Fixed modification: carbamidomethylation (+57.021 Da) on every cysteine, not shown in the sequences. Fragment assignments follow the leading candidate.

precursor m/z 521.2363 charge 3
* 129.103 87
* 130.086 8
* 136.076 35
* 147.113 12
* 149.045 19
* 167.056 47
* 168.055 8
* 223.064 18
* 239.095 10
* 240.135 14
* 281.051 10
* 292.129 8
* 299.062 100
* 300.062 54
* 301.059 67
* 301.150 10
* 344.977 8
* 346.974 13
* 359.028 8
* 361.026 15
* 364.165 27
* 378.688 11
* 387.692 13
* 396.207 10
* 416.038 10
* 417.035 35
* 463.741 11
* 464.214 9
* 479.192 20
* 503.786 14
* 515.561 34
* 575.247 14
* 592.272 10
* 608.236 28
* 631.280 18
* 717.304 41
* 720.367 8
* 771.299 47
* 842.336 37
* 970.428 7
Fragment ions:
* 147.113 = y1
* 364.165 = y3
* 479.192 = y4
* 608.236 = y5
* 771.299 = y6
* 842.336 = y7
* 970.428 = y8
* 631.280 = y10^2+
* 717.304 = y12^2+
* 301.150 = b3
* 464.214 = b4
* 592.272 = b5
* 720.367 = b6
* 396.207 = b7^2+
* 129.103 = y1-H2O
* 130.086 = y1-NH3
* 575.247 = b5-NH3
* 387.692 = b7-NH3^2+
* 515.561 = precursor-NH3^3+
* 292.129 = int YQ
* 136.076 = imm. Y
Match: KGDYQKAYEDGCK - 0.99
Chemical formula: C66H100N18O24S | Calculated mass: 1560.6879 Da | Source protein: Stress-induced-phosphoprotein 1 (STIP1, P31948) | Residues: 51-63 | Protein's organism: Homo sapiens | Residues the ladder does not order: G2-D3, G11-C12

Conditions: The material is from Homo sapiens. Sample conditions: strain: K562; material: cytoplasmic fraction; extract: total protein; method: nanoLC-MS/MS Q Exactive Plus, data-dependent. Enzymatic digestion was performed using trypsin. Tandem mass spectra were obtained by HCD.